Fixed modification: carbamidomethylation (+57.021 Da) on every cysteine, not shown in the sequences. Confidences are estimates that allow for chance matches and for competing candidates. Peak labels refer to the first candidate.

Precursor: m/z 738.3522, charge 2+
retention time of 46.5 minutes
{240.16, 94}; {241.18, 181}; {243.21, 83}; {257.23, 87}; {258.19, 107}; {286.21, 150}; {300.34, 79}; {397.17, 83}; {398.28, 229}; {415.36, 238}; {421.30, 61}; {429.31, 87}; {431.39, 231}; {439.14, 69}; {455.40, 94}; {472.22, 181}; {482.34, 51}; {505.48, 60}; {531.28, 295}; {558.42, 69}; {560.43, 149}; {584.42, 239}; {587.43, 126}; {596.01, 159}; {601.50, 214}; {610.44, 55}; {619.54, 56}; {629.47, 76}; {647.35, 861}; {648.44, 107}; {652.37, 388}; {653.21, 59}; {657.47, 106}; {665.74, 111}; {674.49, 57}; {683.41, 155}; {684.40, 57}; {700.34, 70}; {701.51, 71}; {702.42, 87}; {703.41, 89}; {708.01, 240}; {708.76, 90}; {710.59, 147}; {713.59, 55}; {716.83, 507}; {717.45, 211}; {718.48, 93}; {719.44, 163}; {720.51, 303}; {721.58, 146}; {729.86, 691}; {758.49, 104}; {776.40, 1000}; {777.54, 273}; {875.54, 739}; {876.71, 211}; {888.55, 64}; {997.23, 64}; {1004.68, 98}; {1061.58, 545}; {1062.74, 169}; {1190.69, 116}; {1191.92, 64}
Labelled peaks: 431.39 is y(3), 560.43 is y(4), 647.35 is y(5), 776.40 is y(6), 875.54 is y(7), 1004.68 is y(8), 1061.58 is y(9), 531.28 is y(9)²⁺, 1190.69 is y(10), 596.01 is y(10)²⁺, 652.37 is y(11)²⁺, 286.21 is b(2), 415.36 is b(3), 472.22 is b(4), 601.50 is b(5), 700.34 is b(6), 629.47 is y(5)-H2O, 758.49 is y(6)-H2O, 397.17 is b(3)-H2O, 258.19 is a(2), 888.55 is a(8), 648.44 is y(5) 13C, 777.54 is y(6) 13C, 876.71 is y(7) 13C, 1062.74 is y(9) 13C
Peptide call: [Carbamyl]-ELEGEVESEQKR, probability 85%; alternatively other, probability 15%
Elemental formula: C59H98N18O26
Calculated mass: 1474.6900 Da
Mass error: -0.1 ppm
Backbone bonds with an ion: 9 of 11
Source protein: Myosin-2 (Myh2, G3UW82)
Location: 1828-1839
Species: Mus musculus
Residues whose order the peaks leave open: Q10-R12

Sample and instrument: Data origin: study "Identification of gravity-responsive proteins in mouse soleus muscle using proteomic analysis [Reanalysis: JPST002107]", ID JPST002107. Sample source (organism): Mus musculus. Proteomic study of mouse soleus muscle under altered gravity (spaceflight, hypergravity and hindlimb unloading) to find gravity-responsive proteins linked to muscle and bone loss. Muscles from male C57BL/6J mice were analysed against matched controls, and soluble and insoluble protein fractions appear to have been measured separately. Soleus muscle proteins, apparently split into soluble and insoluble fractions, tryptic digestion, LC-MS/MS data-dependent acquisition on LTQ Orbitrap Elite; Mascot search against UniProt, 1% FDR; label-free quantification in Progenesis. The proteins had been digested by trypsin. Tandem mass spectra were obtained on LTQ Orbitrap Elite by means of CID fragmentation. The fragment scans are low resolution (about ±0.5 m/z).